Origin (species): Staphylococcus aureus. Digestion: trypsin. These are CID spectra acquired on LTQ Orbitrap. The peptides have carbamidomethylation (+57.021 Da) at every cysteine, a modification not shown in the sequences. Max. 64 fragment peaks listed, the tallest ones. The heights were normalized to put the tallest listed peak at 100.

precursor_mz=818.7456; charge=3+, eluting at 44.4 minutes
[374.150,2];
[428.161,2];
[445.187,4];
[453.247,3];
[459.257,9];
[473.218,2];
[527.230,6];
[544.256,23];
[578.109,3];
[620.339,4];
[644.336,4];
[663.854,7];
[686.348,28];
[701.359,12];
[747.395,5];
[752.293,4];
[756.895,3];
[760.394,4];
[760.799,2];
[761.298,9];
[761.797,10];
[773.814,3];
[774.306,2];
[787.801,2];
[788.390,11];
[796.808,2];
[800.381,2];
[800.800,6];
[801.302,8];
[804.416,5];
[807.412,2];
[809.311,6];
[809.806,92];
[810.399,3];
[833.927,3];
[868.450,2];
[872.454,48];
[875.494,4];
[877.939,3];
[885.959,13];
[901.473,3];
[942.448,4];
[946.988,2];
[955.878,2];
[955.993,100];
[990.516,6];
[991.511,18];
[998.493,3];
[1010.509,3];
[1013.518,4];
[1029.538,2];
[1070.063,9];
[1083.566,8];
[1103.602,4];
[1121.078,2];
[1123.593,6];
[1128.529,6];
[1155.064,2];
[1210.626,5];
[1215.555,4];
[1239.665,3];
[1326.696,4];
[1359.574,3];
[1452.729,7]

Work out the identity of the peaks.
y4+ 459.257; y6+ +GQ 644.336; y7+ +G 701.359; y8+ +S 788.390; y9+ +I 901.473; y10+ +Q 1029.538; y12+ +PL 1239.665; y12++ 620.339; y13+ +S 1326.696; y13++ 663.854; y14++ +W 756.895; y18++ 955.993; y19++ +A 991.511; b3+ +VNC 374.150; b4+ +V 473.218; b5+ +A 544.256; b9+ 942.448; b10+ +W 1128.529; b11+ +S 1215.555; y18-H2O++ 946.988; b5-NH3+ 527.230; NCVA internal 445.187

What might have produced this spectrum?
VNCVAPGPFWSPLQISGGQPQSK
P(correct): 99%

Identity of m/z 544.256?
Ion: b5+. m/z: 544.256. Corresponds to the first 5 residues (VNCVA), charge 1+.

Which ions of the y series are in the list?
y4, y6, y7, y8, y9, y10, y12, y13, y14, y18 and y19.

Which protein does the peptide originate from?
SDR family oxidoreductase (GAY51_05230, A0A6A9GXX1), residues 223 to 245 (not unique: other genes encoding it, 7).